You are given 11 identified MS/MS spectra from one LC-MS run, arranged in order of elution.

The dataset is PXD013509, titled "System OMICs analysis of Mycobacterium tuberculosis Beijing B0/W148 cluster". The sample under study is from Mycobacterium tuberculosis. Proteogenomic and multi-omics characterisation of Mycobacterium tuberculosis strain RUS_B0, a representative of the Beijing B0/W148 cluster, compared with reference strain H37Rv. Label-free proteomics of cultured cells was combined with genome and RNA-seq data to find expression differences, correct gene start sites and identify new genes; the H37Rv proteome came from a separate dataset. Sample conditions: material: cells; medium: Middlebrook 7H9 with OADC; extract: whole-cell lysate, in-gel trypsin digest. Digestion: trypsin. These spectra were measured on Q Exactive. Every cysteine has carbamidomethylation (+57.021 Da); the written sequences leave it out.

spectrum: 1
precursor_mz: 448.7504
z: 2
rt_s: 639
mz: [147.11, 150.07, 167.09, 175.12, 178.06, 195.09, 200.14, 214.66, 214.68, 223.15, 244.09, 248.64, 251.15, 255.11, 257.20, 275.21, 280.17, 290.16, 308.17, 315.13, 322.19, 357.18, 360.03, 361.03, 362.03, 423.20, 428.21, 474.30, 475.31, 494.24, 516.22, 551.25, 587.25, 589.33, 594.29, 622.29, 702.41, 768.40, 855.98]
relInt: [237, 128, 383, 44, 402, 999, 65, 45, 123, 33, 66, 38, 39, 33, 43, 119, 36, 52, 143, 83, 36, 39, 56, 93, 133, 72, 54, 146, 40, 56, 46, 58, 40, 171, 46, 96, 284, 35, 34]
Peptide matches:
1. GHLDAGAKK (prob. 99%)
Marked peaks: y1 147.11, a2 167.09, b2 195.09, internal AK 200.14, internal HL-28 223.15, internal DAG 244.09, internal HL 251.15, y2-18 257.20, y2 275.21, a3 280.17, b3-18 290.16, b3 308.17, internal DAGA 315.13, b4 423.20, y5 474.30, b5 494.24, b6 551.25, y6 589.33, b7 622.29, y7 702.41

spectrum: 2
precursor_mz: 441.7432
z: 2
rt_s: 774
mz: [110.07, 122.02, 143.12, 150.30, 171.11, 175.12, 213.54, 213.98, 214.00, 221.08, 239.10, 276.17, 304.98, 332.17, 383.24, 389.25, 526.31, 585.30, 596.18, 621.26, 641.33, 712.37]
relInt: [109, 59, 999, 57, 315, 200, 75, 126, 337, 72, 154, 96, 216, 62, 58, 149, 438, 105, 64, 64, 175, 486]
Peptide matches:
1. AVADHLTR (prob. 99%)
Marked peaks: immonium H 110.07, a2 143.12, b2 171.11, y1 175.12, y2 276.17, y3 389.25, y4 526.31, y5 641.33, y6 712.37

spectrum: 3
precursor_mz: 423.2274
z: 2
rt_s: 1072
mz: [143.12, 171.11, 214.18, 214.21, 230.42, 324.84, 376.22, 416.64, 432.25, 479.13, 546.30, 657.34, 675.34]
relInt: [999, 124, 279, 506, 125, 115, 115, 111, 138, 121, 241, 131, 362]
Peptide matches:
1. GIENGVTR (prob. 90%)
Marked peaks: a2 143.12, b2 171.11, y4 432.25, y5 546.30, y6-18 657.34, y6 675.34

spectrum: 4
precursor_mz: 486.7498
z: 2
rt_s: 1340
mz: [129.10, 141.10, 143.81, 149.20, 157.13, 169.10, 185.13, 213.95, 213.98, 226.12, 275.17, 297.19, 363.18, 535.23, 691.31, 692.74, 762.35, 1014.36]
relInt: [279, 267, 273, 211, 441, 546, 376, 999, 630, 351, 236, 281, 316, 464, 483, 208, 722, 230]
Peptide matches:
1. IPAGVGDGMR (prob. 90%)
Marked peaks: internal PAG 226.12, y3 363.18, y5 535.23, y7 691.31, y8 762.35

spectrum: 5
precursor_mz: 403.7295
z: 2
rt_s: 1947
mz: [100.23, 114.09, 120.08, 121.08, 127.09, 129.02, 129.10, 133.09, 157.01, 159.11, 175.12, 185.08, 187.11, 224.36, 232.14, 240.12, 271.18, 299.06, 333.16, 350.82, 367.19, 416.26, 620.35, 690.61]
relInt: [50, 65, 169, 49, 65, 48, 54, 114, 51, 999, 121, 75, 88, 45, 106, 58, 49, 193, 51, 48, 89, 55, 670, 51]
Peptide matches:
1. SVGFQLR (prob. 90%)
Marked peaks: immonium F 120.08, a2 159.11, y1 175.12, b2 187.11, y2-17 271.18, internal GFQ 333.16, y3 416.26, y5 620.35

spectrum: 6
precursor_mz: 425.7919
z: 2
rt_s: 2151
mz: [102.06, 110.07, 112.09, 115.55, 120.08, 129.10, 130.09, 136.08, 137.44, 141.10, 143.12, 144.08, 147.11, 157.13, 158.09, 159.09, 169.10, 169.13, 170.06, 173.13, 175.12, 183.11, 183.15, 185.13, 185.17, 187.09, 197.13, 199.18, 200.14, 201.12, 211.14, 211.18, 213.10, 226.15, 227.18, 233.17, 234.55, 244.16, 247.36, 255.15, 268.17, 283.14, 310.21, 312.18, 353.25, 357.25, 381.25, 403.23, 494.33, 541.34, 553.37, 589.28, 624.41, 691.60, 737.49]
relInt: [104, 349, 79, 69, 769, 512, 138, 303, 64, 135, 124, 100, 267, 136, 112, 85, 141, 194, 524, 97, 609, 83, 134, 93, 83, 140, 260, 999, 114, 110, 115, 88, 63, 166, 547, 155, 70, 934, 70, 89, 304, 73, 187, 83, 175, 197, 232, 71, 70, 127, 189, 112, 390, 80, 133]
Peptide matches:
1. LLAPVLPK (prob. 99%)
Marked peaks: y1-18 129.10, y1-17 130.09, y1 147.11, a2 199.18, y2-18 226.15, b2 227.18, y2 244.16, internal APV 268.17, internal PVL 310.21, y3 357.25, b5 494.33, y5 553.37, y6 624.41, y7 737.49

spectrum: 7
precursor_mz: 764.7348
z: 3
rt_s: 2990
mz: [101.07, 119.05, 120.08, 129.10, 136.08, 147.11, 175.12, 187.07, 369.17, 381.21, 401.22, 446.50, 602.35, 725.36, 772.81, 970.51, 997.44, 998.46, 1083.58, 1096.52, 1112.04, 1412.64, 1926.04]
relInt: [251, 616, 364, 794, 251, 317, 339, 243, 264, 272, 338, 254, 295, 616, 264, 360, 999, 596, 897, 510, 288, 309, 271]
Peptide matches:
1. VKGPDFPTAGLIVGSQGTADAYK (prob. 90%)
Marked peaks: immonium Q 101.07, immonium F 120.08, y1-18 129.10, immonium Y 136.08, y1 147.11, internal AD 187.07, y3 381.21, y7 725.36, b10 970.51, y10 997.44, b11 1083.58, y11 1096.52

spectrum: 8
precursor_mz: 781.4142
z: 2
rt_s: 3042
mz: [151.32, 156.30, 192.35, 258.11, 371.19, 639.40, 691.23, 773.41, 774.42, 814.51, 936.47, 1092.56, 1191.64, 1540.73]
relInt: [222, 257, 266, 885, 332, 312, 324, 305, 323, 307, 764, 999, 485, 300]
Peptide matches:
1. AGELVGVYPEATISR (prob. 90%)
Marked peaks: b3 258.11, b4 371.19, y7 773.41, y8 936.47, y10 1092.56, y11 1191.64

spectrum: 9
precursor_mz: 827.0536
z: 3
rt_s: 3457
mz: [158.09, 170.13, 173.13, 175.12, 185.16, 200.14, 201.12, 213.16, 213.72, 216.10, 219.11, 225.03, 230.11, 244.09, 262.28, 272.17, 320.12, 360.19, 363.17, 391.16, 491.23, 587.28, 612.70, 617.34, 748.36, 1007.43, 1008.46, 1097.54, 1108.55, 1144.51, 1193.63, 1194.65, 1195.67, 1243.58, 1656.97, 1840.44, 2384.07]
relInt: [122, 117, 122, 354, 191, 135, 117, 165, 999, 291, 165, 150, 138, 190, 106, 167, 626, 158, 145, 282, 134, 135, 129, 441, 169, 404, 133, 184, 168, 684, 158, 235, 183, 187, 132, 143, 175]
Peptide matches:
1. GDFALETQFNLVHGSDSAESAQR (prob. 90%)
Marked peaks: y1-17 158.09, y1 175.12, b3 320.12, a4 363.17, b4 391.16, y7 748.36, y10 1007.43, y11 1144.51, y12 1243.58

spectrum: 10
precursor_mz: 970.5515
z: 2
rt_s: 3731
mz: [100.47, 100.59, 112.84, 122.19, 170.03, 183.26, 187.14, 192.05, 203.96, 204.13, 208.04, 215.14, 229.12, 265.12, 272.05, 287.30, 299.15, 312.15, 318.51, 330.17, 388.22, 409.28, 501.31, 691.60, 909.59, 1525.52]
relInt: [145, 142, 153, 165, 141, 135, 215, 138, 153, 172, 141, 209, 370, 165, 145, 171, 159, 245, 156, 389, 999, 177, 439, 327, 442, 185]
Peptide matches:
1. VETLGTSTEIPVLVLPSGK (prob. 90%)
Marked peaks: internal TL-28 187.14, y2 204.13, internal TL 215.14, b2 229.12, b3-18 312.15, b3 330.17, y4 388.22, internal PVLV 409.28, y5 501.31, y9 909.59

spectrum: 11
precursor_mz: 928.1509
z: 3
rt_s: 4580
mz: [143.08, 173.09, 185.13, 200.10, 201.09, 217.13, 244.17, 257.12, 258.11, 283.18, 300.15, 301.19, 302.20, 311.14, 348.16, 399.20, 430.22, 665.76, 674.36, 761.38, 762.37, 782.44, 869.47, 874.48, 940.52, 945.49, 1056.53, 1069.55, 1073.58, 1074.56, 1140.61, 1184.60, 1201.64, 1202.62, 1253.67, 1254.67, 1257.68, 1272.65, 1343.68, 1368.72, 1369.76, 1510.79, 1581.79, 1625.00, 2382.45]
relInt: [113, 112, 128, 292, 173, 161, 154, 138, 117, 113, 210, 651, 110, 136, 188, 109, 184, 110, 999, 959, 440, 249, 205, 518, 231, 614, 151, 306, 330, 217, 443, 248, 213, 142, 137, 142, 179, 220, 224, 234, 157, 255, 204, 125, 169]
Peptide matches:
1. ALSSRPAVSAEAIDAAAQQALSPFEGPK (prob. 99%)
Marked peaks: internal AE-28 173.09, b2 185.13, internal AQ 200.10, internal AE 201.09, y2 244.17, internal DAA 258.11, y3-18 283.18, internal AID 300.15, y3 301.19, internal AAQQ 399.20, y4 430.22, y6 674.36, y7 761.38, b8 782.44, b9 869.47, y8 874.48, b10 940.52, y9 945.49, y10-17 1056.53, b11 1069.55, y10 1073.58, b12 1140.61, y11-17 1184.60, y11 1201.64, b13 1253.67, y12-18 1254.67, y12 1272.65, y13 1343.68, b14 1368.72, b16 1510.79